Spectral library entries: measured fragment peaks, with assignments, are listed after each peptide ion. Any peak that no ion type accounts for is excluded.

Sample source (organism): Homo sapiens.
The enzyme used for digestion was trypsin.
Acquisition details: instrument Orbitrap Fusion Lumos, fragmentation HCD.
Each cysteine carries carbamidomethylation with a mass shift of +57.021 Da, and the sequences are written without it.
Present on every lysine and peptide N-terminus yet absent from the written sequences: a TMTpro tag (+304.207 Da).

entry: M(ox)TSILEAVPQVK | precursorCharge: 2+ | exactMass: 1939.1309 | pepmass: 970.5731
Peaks
226.1181: 3 (int. PQ) | 305.2143: 3 (whole tag) | 325.1866: 3 (int. VPQ) | 451.3196: 24 (y1) | 452.2494: 5 (b1) | 489.2994: 2 (b2-64) | 550.3882: 10 (y2) | 553.2972: 3 (b2)
576.3304: 5 (b3-64) | 640.3300: 6 (b3) | 661.4202: 3 (y3-17) | 678.4465: 2 (y3) | 689.4155: 8 (b4-64) | 725.4170: 2 (a4) | 753.4141: 9 (b4) | 757.4892: 1 (y4-18)
775.4998: 100 (y4) | 802.4995: 9 (b5-64) | 866.4979: 9 (b5) | 874.5684: 10 (y5) | 931.5428: 11 (b6-64) | 938.5741: 41 (prec-64^2) | 945.6050: 8 (y6) | 961.5665: 3 (prec-18^2)
995.5403: 13 (b6) | 1002.5787: 24 (b7-64) | 1066.5778: 23 (b7) | 1074.6483: 6 (y7) | 1101.6472: 30 (b8-64) | 1137.6499: 3 (a8) | 1165.6456: 24 (b8) | 1187.7324: 5 (y8)
1387.8479: 3 (y10) | 1425.8320: 2 (b11-64) | 1488.8907: 2 (y11)
END
Est. probability: 0.99

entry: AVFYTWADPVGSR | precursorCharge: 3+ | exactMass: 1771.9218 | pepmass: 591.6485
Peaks
120.0810: 35 (imm. F) | 136.0759: 33 (imm. Y) | 159.0918: 44 (imm. W) | 175.1190: 11 (y1) | 258.1507: 6 (y5^2) | 305.2146: 7 (whole tag) | 376.2519: 17 (b1) | 475.3204: 34 (b2)
498.2671: 5 (y5-17) | 515.2936: 100 (y5) | 594.3936: 6 (a3) | 622.3888: 55 (b3) | 630.3207: 19 (y6) | 701.3574: 26 (y7) | 757.4573: 6 (a4) | 785.4517: 24 (b4)
868.4883: 16 (b5-18) | 886.4987: 18 (b5) | 887.4365: 16 (y8) | 988.4838: 9 (y9)
END
Est. probability: 0.99

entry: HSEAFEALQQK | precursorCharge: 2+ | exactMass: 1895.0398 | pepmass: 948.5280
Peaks
305.2142: 36 (whole tag) | 414.2777: 29 (a1) | 442.2730: 100 (b1) | 451.3198: 75 (y1) | 503.2518: 7 (b6^2) | 529.3054: 25 (b2) | 538.7701: 9 (b7^2) | 562.3530: 16 (y2-17)
579.3782: 48 (y2) | 630.3533: 7 (a3) | 640.3380: 11 (b3-18) | 658.3477: 45 (b3) | 690.4125: 15 (y3-17) | 701.3892: 11 (a4) | 707.4365: 50 (y3) | 729.3844: 52 (b4)
820.5207: 46 (y4) | 848.4579: 16 (a5) | 874.5348: 7 (y5-17) | 876.4523: 61 (b5) | 891.5578: 66 (y5) | 939.5217: 34 (prec-18^2) | 977.4985: 9 (a6) | 1005.4954: 78 (b6)
1020.5987: 37 (y6) | 1076.5321: 97 (b7) | 1161.6199: 7 (a8) | 1167.6665: 35 (y7) | 1189.6162: 62 (b8) | 1238.7057: 45 (y8) | 1317.6733: 61 (b9) | 1367.7516: 17 (y9)
1417.7366: 11 (a10) | 1445.7349: 38 (b10) | 1454.7797: 63 (y10)
END
Est. probability: 0.99